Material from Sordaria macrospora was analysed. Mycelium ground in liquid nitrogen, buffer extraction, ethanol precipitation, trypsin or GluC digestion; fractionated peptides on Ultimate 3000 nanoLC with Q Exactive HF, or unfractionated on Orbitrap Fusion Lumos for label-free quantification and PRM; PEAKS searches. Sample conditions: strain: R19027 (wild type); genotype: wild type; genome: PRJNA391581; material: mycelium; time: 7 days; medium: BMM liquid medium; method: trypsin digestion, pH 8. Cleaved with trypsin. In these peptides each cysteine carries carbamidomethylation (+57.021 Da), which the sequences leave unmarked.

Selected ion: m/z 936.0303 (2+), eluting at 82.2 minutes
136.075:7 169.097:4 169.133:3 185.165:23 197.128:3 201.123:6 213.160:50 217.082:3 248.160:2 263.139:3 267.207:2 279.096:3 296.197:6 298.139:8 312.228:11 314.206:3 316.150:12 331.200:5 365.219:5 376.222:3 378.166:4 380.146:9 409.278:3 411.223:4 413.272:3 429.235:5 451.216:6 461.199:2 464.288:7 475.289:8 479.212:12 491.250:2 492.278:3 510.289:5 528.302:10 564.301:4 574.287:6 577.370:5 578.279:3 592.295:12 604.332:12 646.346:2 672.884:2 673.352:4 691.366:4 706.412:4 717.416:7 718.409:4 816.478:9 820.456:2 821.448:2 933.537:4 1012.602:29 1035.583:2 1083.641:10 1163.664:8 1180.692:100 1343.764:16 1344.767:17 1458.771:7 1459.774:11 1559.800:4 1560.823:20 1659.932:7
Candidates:
  VLVTDYPAPVVIENLTK (0.99)
PTMs: none
Theoretical neutral mass: 1870.0452 Da
Error: +0.5 ppm
Share of listed intensity explained: 80%
Bond coverage: 12 of 16
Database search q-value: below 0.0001
From protein: Nicotinamide N-methyltransferase (SMACR_02565, A0A8S8ZHA8)
Residues: 154-170
Observed mass: 1870.046 Da
Order not fixed by the main ion series: V1-L2, P9-V10, N14-L15, T16-K17
Explained peaks: immonium Y 136.075, int(PA) 169.097, int(PV-CO) 169.133, a2 185.165, int(PV) 197.128, int(VT) 201.123, b2 213.160, int(TD) 217.082, y2 248.160, int(DY) 279.096, int(PVV) 296.197, int(VTD-H2O) 298.139, b3 312.228, int(LVT) 314.206, int(VTD) 316.150, int(PAPV) 365.219, int(TDY) 380.146, int(PVVI) 409.278, b4 413.272, int(LVTD) 429.235, int(PAPVV) 464.288, y4 475.289, int(VTDY) 479.212, b5-H2O 510.289, b5 528.302, int(PAPVVI) 577.370, y5 604.332, b6-H2O 673.352, b6 691.366, y6 717.416, y7 816.478, y15-NH3 2+ 821.448, y9 1012.602, y10 1083.641, y11-NH3 1163.664, y11 1180.692, y12 1343.764, y12 M+1 1344.767, y13 1458.771, y13 M+1 1459.774